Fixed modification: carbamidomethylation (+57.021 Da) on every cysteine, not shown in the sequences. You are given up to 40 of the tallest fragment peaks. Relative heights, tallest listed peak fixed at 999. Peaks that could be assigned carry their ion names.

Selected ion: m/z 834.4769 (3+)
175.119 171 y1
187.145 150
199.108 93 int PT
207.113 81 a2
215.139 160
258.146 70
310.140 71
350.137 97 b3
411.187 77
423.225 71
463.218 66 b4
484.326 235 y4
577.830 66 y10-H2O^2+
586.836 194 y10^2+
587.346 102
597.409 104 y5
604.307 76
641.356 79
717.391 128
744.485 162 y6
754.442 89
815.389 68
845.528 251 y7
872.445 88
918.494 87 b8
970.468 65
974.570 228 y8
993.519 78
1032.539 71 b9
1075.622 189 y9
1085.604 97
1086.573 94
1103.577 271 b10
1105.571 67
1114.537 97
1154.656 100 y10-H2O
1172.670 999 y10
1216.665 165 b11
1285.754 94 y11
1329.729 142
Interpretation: AYDLLDKVNALLPTETFIPVIR 99%
Modified residues: none; Elemental formula: C117H189N27O33; Calculated mass: 2500.3941 Da; Mass error: +5.9 ppm; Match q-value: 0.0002; From protein: HEAT repeat-containing protein 1 (HEATR1, Q9H583); Species: Homo sapiens; Neutral mass: 2500.409 Da; Stretches of unproven order: A1-D3, L5-V8, P19-I21

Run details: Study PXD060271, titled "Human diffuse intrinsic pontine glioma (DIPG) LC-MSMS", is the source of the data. The sample is from Homo sapiens. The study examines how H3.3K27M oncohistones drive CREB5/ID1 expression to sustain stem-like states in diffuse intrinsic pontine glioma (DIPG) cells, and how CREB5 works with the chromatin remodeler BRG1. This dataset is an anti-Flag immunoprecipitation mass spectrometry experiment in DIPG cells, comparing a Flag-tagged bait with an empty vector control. Sample conditions: material: cells; extract: anti-Flag immunoprecipitation. The digest was prepared with trypsin. These are HCD spectra acquired on Q Exactive HF.